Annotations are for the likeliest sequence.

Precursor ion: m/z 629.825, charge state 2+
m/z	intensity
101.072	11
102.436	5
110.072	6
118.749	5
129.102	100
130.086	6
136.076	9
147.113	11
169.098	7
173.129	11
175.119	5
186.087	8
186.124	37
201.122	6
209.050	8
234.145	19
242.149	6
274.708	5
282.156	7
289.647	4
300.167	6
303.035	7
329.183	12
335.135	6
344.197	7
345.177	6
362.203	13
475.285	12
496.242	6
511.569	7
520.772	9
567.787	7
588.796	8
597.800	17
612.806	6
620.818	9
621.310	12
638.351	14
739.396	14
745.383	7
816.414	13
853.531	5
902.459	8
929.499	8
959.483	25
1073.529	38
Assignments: 101.072 immonium Q; 129.102 y_1-H2O; 130.086 y_1-NH3; 136.076 immonium Y; 147.113 y_1; 169.098 b_2-NH3; 186.124 b_2; 234.145 y_2; 242.149 internal LQ; 282.156 b_3-H2O; 300.167 b_3; 329.183 internal LQS; 335.135 internal NGY; 344.197 y_3-H2O; 345.177 y_3-NH3; 362.203 y_3; 475.285 y_4; 620.818 precursor-H2O^2; 638.351 y_5; 739.396 y_6; 902.459 y_7; 959.483 y_8; 1073.529 y_9
Peptide candidates:
1. GKNGYTYLQSK (confidence 99%)
Matched intensity: 68%; Backbone bonds with an ion: 9 of 10; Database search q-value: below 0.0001; From protein: Lipoprotein (BATR1942_13620, A0ABN3ZDF2); Protein's organism: Bacillus atrophaeus; Precursor neutral mass: 1257.635 Da

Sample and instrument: The sample analysed here came from Bacillus atrophaeus ATCC 9372. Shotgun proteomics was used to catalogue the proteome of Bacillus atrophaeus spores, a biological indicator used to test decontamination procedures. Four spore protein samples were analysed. Conditions of this sample: strain: ATCC 9372; material: spores; extract: SDS-PAGE single band, trypsin digest. The enzyme used for digestion was trypsin. Spectrometer: Q Exactive HF.